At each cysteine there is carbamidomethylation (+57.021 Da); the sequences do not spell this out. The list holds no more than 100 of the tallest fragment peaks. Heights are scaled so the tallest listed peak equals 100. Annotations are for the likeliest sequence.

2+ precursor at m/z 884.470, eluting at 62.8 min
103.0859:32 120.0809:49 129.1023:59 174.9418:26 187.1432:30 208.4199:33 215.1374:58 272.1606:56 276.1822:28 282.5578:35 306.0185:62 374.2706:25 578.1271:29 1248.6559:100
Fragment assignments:
* 374.2706 = y3 +VKK
* 1248.6559 = y11
* 272.1606 = b3 +TGL
* 129.1023 = y1-H2O
* 120.0809 = F immonium
Proposed peptide: TGLFTPDMAFEAIVKK (confidence 60%); something unlisted (confidence 40%)

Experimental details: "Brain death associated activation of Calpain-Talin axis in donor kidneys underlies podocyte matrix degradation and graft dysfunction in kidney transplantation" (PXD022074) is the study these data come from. This one is from Homo sapiens. Sample details: run type: fraction series; material: kidney cortex biopsy, pooled; fraction: gel slice 08. Cleaved with trypsin. Spectrometer: Q Exactive HF.